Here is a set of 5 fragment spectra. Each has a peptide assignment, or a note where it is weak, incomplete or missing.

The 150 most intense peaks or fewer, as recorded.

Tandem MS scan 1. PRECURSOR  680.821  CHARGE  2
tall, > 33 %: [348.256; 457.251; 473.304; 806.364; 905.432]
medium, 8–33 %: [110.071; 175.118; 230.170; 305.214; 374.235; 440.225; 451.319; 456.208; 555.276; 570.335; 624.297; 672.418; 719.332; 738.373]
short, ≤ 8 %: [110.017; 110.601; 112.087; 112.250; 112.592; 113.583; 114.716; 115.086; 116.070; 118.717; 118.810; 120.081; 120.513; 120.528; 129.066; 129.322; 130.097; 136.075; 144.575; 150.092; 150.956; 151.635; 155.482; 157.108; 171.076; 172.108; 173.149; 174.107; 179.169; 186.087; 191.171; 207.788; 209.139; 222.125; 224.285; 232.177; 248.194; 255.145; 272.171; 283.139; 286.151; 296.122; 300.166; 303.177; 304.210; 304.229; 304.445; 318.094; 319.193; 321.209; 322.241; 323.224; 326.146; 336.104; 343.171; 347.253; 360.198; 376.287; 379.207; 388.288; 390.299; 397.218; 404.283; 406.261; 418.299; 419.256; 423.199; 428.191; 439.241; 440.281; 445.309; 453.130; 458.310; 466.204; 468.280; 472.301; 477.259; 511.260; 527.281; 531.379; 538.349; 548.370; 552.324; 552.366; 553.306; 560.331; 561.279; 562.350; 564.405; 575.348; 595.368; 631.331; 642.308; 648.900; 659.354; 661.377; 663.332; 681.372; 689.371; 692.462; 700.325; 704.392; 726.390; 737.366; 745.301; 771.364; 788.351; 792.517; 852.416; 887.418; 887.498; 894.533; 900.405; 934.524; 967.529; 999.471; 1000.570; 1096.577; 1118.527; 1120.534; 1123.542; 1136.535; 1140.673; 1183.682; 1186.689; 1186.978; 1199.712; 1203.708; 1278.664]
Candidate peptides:
1. [+304.2071]-C[+47.9847]VSC[+45.9877]LPGQR - 0.40
Annotated peaks: 175.12 [y1 +R], 303.18 [y2 +Q], 360.20 [y3 +G], 457.25 [y4 +P], 570.34 [y5 +L], 719.33 [y6 +C[+45.9877]], 806.36 [y7 +S], 905.43 [y8 +V], 456.21 [b1 +[+304.2071]-C[+47.9847]], 555.28 [b2 +V], 642.31 [b3 +S], 157.11 [y1-H2O], 286.15 [y2-NH3], 343.17 [y3-NH3], 439.24 [y4-H2O], 440.23 [y4-NH3], 553.31 [y5-NH3], 788.35 [y7-H2O], 887.42 [y8-H2O], 624.30 [b3-H2O], 527.28 [a2], 186.09 [internal-GQ], 283.14 [internal-PGQ], 318.09 [internal-VSC[+45.9877]-H2O], 336.10 [internal-VSC[+45.9877]], 112.09 [imm(R-NH3)], 305.21 [cleaved tag]

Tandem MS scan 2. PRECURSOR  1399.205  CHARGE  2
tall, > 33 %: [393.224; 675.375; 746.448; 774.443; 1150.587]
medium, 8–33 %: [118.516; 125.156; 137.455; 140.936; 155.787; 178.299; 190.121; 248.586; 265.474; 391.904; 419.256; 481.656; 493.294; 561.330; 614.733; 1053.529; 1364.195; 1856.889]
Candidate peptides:
1. [+304.2071]-NAANVPAGTEVVC[+45.9877]APPTAYIDFAR - 0.90
Source protein: Triosephosphate isomerase (Tpi1, P17751)
Protein positions: 30-53
Annotated peaks: 393.22 [y3 +FAR], 1053.53 [y9], 1150.59 [y10 +P], 419.26 [b1 +[+304.2071]-N], 561.33 [b3 +AA], 675.38 [b4 +N], 774.44 [b5 +V], 746.45 [a5]

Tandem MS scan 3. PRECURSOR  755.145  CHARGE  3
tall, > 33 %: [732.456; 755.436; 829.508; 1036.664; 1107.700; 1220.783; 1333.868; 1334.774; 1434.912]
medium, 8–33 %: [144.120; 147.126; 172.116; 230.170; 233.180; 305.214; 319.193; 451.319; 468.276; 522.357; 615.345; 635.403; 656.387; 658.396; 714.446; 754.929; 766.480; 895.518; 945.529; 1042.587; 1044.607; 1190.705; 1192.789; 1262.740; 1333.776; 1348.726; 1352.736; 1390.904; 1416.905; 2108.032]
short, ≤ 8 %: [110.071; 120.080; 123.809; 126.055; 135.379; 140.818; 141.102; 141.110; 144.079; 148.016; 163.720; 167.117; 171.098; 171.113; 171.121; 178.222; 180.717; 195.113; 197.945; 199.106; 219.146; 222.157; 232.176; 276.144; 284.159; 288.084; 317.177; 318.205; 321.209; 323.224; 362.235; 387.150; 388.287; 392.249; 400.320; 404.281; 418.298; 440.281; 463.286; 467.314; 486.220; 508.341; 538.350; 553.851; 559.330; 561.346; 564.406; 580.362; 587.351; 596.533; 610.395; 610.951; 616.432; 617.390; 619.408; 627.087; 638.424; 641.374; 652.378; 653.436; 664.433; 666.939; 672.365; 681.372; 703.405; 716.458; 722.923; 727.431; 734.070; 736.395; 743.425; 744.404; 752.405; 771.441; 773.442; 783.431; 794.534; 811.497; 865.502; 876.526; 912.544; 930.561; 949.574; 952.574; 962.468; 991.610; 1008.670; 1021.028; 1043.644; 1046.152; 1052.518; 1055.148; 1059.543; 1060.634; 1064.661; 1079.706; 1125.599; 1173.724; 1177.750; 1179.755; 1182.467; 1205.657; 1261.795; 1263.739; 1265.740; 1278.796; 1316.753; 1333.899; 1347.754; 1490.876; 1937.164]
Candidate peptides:
1. (+304.21)-GK(+304.21)LEAIITPPP(+15.99)AK(+304.21) - 0.75
Annotated peaks: 451.32 [y1 +K(+304.21)], 522.36 [y2 +A], 635.40 [y3 +P(+15.99)], 318.21 [y3++], 732.46 [y4 +P], 829.51 [y5 +P], 930.56 [y6 +T], 1043.64 [y7 +I], 362.24 [b1 +(+304.21)-G], 794.53 [b2 +K(+304.21)], 1036.66 [b4 +LE], 1107.70 [b5 +A], 1220.78 [b6 +I], 1333.87 [b7 +I], 1434.91 [b8 +T], 766.48 [b9++ +P], 617.39 [y3-H2O], 714.45 [y4-H2O], 912.54 [y6-H2O], 1416.91 [b8-H2O], 1008.67 [a4], 1079.71 [a5], 1192.79 [a6], 167.12 [internal-PP-CO], 171.11 [internal-TP-CO], 195.11 [internal-PP], 199.11 [internal-TP], 305.21 [cleaved tag]

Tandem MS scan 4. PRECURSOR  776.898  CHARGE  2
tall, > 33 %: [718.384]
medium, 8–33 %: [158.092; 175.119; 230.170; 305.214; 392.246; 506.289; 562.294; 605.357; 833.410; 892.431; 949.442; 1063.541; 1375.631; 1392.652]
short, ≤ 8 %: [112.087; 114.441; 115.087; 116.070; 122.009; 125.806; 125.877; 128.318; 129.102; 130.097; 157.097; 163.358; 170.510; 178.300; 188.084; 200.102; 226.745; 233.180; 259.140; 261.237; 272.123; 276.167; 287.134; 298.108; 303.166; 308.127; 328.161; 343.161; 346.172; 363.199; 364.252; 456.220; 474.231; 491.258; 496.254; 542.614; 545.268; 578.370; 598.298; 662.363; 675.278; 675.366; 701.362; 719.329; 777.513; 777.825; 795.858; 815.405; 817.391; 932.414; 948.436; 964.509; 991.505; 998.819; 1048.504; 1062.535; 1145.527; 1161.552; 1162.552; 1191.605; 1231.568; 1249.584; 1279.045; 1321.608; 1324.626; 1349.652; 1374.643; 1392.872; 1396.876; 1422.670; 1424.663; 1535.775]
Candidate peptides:
1. (+304.21)-SNVN(+0.98)DGVAQSTR - 0.99
Explained intensity: 57%
Source protein: Triosephosphate isomerase (Tpi1, P17751)
Protein positions: 195-206
Annotated peaks: 175.12 [y1 +R], 276.17 [y2 +T], 363.20 [y3 +S], 491.26 [y4 +Q], 562.29 [y5 +A], 718.38 [y7 +GV], 833.41 [y8 +D], 948.44 [y9 +N(+0.98)], 1161.55 [y11 +NV], 392.25 [b1 +(+304.21)-S], 506.29 [b2 +N], 605.36 [b3 +V], 892.43 [b6 +N(+0.98)DG], 991.51 [b7 +V], 1062.54 [b8 +A], 158.09 [y1-NH3], 259.14 [y2-NH3], 346.17 [y3-NH3], 474.23 [y4-NH3], 545.27 [y5-NH3], 701.36 [y7-NH3], 815.41 [y8-H2O], 364.25 [a1], 129.10 [internal-GV-CO], 157.10 [internal-GV], 200.10 [internal-AQ], 272.12 [internal-DGV], 287.13 [internal-AQS], 343.16 [internal-DGVA], 112.09 [imm(R-NH3)], 305.21 [cleaved tag]

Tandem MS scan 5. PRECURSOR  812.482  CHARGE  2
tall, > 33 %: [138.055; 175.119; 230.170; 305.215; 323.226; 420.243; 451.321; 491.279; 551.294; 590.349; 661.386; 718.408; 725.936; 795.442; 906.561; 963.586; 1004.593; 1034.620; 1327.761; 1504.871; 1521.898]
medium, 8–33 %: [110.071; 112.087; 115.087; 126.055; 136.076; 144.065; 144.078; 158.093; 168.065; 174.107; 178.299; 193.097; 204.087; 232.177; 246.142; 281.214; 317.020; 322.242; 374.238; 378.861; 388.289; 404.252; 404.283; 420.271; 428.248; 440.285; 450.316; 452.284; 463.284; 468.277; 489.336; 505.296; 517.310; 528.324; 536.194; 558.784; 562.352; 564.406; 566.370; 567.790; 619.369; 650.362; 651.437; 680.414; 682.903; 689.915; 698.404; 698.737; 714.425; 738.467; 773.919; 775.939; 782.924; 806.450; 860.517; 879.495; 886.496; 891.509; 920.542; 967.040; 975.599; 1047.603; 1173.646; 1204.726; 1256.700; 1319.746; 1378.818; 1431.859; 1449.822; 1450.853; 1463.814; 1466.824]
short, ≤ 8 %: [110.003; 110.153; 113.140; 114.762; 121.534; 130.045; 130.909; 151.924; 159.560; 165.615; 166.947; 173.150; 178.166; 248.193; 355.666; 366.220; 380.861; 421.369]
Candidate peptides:
1. (+304.21)-DAVAGPASSLK(+304.21) - 0.99
Explained intensity: 32%
Source protein: Collagen alpha-3(VI) chain (Col6a3, E9PWQ3)
Protein positions: 953-963
Annotated peaks: 451.32 [y1 +K(+304.21)], 564.41 [y2 +L], 651.44 [y3 +S], 738.47 [y4 +S], 906.56 [y6 +PA], 963.59 [y7 +G], 1034.62 [y8 +A], 1204.73 [y10 +AV], 420.24 [b1 +(+304.21)-D], 491.28 [b2 +A], 590.35 [b3 +V], 661.39 [b4 +A], 718.41 [b5 +G], 886.50 [b7 +PA], 1173.65 [b10 +SSL], 463.28 [a2], 562.35 [a3], 305.22 [cleaved tag]

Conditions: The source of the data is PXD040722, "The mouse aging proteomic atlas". Taxonomy: Mus musculus. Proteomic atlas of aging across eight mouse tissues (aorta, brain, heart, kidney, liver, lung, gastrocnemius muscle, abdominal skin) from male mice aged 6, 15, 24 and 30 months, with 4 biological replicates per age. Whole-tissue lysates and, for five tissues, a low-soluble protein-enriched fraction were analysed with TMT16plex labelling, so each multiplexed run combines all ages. Proteins were digested with trypsin. Source instrument: Orbitrap Fusion Lumos.